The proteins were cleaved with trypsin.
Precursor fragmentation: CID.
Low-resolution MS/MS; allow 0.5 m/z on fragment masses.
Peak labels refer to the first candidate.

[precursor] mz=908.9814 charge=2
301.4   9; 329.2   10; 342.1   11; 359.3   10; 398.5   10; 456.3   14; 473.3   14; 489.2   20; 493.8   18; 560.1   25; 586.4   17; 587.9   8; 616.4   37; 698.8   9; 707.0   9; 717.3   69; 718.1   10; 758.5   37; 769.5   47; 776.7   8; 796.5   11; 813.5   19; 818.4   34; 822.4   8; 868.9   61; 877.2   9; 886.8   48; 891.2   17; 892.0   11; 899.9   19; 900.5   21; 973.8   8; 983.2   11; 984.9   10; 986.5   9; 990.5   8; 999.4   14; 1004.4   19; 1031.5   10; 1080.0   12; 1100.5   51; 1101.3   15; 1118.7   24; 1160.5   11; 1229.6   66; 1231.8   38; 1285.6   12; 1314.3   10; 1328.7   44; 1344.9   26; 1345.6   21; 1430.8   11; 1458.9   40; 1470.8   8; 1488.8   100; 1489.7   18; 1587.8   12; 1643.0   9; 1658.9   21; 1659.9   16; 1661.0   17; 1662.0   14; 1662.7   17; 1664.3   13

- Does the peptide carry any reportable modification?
  Yes. To be listed: a TMT 6/10/11-plex tag on the N-terminus and carbamidomethylation on C2.

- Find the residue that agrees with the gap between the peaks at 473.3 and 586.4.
  Observed difference: 113.1. Matching residue: leucine or isoleucine (L/I). Residue mass: 113.1.

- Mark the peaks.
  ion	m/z
y_3 +PSR	359.3
y_4 +N	473.3
y_5 +L	586.4
y_7 +NL	813.5
y_8 +W	999.4
y_9 +T	1100.5
y_10 +E	1229.6
y_11 +V	1328.7
y_12 +C[+57.0215]	1488.8
b_1 +[+229.1629]-V	329.2
b_2 +C[+57.0215]	489.2
b_4 +VE	717.3
b_5 +T	818.4
b_6 +W	1004.4
b_7 +N	1118.7
b_8 +L	1231.8
b_9 +L	1344.9
b_10 +N	1458.9
b_12 +PS	1643.0
y_3-NH3	342.1
y_4-NH3	456.3
y_7-NH3	796.5
y_12-H2O	1470.8
b_6-H2O	986.5
a_1	301.4
a_10	1430.8
parent-H2O^2	899.9
b_4 isotope	718.1
y_9 isotope	1101.3
y_12 isotope	1489.7

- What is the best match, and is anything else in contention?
  - [+229.1629]-VC[+57.0215]VETWNLLNPSR | 0.99